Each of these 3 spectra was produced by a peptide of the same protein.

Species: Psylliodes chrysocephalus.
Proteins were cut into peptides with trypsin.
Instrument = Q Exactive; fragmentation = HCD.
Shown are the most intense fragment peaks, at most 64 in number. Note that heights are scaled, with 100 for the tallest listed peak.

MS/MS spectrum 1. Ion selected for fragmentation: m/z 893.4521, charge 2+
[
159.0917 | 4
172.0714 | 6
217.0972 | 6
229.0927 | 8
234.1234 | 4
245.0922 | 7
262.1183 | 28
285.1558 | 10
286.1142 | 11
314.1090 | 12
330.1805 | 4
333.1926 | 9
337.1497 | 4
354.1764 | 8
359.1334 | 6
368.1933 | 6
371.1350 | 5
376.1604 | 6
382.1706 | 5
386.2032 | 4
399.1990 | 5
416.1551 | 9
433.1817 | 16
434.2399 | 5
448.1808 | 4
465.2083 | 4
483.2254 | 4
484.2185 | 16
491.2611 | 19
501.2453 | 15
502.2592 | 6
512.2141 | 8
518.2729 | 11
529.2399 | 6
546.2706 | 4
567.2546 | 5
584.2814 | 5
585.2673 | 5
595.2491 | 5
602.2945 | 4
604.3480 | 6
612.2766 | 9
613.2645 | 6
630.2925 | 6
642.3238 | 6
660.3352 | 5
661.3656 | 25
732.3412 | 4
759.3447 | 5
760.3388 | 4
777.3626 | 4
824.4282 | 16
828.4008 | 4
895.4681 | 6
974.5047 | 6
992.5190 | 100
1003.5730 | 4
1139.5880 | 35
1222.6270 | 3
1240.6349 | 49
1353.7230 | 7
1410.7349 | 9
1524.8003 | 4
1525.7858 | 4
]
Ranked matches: {"FNNGLTFPAYGLGTWK": "almost certain"}
Explained peaks:
159.09  immonium W
172.07  internal NG
229.09  internal NN
234.12  a2
245.09  b2-NH3
262.12  b2
285.16  internal NGL
286.11  internal NNG
333.19  y2
359.13  b3-NH3
376.16  b3
386.20  internal NGLT
399.20  internal NNGL
416.16  b4-NH3
433.18  b4
434.24  y3
491.26  y4
518.27  a5
529.24  b5-NH3
546.27  b5
604.35  y5
630.29  b6-NH3
661.37  y6
777.36  b7-NH3
824.43  y7
895.47  y8
974.50  y9-H2O
992.52  y9
1139.59  y10
1222.63  y11-H2O
1240.63  y11
1353.72  y12
1410.73  y13
1524.80  y14

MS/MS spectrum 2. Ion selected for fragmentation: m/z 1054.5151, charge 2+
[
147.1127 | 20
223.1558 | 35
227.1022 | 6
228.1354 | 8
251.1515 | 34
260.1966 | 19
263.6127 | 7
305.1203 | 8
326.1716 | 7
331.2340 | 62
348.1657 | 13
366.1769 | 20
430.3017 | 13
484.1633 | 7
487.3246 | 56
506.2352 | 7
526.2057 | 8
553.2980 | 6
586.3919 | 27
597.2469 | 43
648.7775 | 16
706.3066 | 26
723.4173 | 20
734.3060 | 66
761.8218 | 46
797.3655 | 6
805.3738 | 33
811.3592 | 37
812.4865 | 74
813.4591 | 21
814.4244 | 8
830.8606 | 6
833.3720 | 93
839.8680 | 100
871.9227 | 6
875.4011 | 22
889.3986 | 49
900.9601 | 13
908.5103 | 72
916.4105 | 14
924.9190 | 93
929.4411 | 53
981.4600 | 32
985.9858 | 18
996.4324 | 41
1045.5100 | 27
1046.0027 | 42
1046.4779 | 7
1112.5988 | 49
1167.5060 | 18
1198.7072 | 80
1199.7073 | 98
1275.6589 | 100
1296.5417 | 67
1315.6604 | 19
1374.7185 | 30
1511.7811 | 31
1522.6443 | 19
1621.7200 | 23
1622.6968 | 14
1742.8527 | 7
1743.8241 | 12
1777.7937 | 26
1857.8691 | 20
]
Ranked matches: {"HIDC[Carbamidomethyl]AHVYGNEPEVGVALK": "almost certain"}
Explained peaks:
147.11  y1
223.16  a2
227.10  internal EP
228.14  internal GVA
251.15  b2
260.20  y2
326.17  internal PEV
331.23  y3
348.17  b3-H2O
366.18  b3
430.30  y4
484.16  internal DC[Carbamidomethyl]AH
487.32  y5
526.21  b4
553.30  internal PEVGVA
586.39  y6
597.25  b5
648.78  b11++
706.31  a6
734.31  b6
761.82  b13++
805.37  a7
811.36  b14++
812.49  y8
830.86  b15-H2O++
833.37  b7
839.87  b15++
871.92  y16++
889.40  b16++
916.41  b17-NH3++
924.92  b17++
929.44  y17++
981.46  b18++
985.99  y18++
996.43  b8
1045.51  p-H2O++
1046.00  p-NH3++
1112.60  y11
1167.51  b10
1275.66  y12
1296.54  b11
1374.72  y13
1511.78  y14
1522.64  b13
1621.72  b14
1742.85  y16
1777.79  b16
1857.87  y17

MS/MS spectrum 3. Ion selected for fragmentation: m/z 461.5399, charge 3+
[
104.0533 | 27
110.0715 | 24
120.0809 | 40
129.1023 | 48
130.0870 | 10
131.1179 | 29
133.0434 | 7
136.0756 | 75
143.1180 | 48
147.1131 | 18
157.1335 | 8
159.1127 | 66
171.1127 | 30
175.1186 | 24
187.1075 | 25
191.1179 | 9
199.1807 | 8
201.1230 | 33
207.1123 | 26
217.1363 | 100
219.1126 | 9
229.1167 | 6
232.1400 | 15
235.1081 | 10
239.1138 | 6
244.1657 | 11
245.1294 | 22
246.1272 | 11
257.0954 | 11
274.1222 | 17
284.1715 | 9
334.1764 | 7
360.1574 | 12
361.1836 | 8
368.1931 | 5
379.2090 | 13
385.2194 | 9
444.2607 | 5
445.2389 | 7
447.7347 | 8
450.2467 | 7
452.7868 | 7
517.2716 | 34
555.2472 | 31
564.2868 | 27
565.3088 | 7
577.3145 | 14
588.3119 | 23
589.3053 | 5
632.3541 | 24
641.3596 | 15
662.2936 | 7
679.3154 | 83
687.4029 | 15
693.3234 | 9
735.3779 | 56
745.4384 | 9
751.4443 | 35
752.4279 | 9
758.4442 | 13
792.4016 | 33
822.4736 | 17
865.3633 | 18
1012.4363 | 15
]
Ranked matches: {"IC[Carbamidomethyl]PFDDSYTHK": "almost certain"}
Explained peaks:
110.07  immonium H
120.08  immonium F
129.10  y1-H2O
130.09  y1-NH3
133.04  immonium C(cam)
136.08  immonium Y
147.11  y1
246.13  a2
274.12  b2
284.17  y2
360.16  internal PFD
368.19  y3-NH3
385.22  y3
555.25  y9++
865.36  y7
1012.44  y8

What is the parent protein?
NADP-dependent oxidoreductase domain-containing protein (PSYICH_LOCUS6027, A0A9P0CJZ4).

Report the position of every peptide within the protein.
FNNGLTFPAYGLGTWK (9-24), HIDCAHVYGNEPEVGVALK (44-62), ICPFDDSYTHK (298-308).

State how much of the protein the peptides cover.
The peptides cover 46 of the 317 residues, i.e. 15%.